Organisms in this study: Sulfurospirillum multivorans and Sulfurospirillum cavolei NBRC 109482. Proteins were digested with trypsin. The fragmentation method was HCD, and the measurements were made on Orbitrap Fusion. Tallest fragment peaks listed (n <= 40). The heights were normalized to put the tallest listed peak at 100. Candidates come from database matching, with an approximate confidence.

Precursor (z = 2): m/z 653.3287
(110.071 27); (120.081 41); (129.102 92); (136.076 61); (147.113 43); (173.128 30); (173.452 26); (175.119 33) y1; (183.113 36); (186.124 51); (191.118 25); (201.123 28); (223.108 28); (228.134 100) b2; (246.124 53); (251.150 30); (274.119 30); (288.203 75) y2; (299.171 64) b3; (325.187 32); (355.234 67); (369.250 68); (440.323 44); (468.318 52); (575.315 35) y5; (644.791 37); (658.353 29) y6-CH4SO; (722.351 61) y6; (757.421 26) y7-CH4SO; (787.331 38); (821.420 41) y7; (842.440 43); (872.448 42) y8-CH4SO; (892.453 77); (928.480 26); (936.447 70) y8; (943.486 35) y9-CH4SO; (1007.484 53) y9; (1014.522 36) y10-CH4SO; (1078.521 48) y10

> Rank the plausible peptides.
LNAADVM[+15.9949]ATDLR [almost certain]

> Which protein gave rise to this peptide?
UDP-N-acetylglucosamine 1-carboxyvinyltransferase (murA, A0AA86ANM3, Sulfurospirillum multivorans), residues 363 to 374.